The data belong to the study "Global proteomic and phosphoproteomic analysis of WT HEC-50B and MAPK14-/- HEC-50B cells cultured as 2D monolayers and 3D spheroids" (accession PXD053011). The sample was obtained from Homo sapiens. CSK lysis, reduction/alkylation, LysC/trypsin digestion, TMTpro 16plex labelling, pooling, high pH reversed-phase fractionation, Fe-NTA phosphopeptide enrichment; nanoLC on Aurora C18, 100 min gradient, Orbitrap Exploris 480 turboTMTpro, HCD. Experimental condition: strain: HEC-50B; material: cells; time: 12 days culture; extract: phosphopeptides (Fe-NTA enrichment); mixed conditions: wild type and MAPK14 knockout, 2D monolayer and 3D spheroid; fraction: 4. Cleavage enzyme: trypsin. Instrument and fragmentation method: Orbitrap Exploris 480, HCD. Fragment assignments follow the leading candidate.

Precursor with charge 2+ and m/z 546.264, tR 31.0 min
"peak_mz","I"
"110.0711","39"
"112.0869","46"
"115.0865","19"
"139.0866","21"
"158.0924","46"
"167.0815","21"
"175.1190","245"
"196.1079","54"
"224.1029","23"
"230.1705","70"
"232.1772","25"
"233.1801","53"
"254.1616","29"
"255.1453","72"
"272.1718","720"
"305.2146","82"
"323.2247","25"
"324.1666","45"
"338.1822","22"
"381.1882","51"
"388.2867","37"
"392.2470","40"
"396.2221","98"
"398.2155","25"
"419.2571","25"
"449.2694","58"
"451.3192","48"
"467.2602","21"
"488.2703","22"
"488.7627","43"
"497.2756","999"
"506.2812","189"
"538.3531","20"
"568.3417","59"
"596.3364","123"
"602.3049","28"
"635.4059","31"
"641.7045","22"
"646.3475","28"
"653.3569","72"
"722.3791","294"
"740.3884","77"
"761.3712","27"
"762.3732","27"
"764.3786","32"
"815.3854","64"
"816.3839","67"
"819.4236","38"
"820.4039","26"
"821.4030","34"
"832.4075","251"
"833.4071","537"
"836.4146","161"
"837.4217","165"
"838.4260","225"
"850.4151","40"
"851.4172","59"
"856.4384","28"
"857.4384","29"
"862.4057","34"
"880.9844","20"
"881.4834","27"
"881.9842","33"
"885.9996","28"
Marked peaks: 175.12 [y1], 272.17 [y2], 392.25 [b1], 449.27 [b2], 596.34 [b3], 653.36 [b4], 158.09 [y1-NH3], 254.16 [y2-H2O], 255.15 [y2-NH3], 398.22 [y4-H3PO4], 602.30 [y6-H3PO4], 722.38 [b5-H3PO4], 568.34 [a3], 497.28 [precursor-H3PO4²⁺], 112.09 [immonium R-NH3], 305.21 [tag ion]
Likeliest peptide: [+304.2071]-SGFGS[+79.9663]PR
P(correct): 99%
Modified residues: a TMTpro tag on the N-terminus and phosphorylation on S5
Elemental formula: C38[13C]7H72N11[15N]2O16P
Monoisotopic mass: 1090.5133 Da
Share of listed intensity explained: 49%
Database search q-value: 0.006
Protein: Pleckstrin homology domain-containing family G member 3 (PLEKHG3, A1L390)
Protein positions: 627-633
Organism: Homo sapiens
Neutral mass: 1090.513 Da